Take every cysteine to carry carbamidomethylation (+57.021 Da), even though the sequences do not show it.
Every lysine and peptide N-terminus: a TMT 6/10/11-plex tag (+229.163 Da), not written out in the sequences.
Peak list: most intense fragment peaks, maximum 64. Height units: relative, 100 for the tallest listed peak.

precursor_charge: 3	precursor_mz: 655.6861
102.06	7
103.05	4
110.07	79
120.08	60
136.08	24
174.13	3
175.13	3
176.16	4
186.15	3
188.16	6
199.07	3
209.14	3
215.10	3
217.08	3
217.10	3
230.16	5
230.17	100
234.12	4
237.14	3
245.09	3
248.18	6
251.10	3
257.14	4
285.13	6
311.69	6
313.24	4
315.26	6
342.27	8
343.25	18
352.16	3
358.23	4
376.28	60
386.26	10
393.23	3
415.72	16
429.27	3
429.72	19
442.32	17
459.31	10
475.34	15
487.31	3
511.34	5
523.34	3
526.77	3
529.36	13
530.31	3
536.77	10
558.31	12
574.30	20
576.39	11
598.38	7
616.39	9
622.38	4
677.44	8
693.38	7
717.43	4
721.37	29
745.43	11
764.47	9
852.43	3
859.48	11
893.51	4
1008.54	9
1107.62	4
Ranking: unassigned
Neutral mass: 1964.036 Da

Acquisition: The biological material was derived from Mus musculus. Sample details: strain: C57BL/6 background; material: tibialis anterior muscle; health: mixed: healthy and Duchenne muscular dystrophy models; time: 80 weeks of age; multiplexed genotypes: wild type, mdx, mdx52 (3 mice each); fraction: IEF fraction 54. The digestion used trypsin. Instrument: Q Exactive, HCD.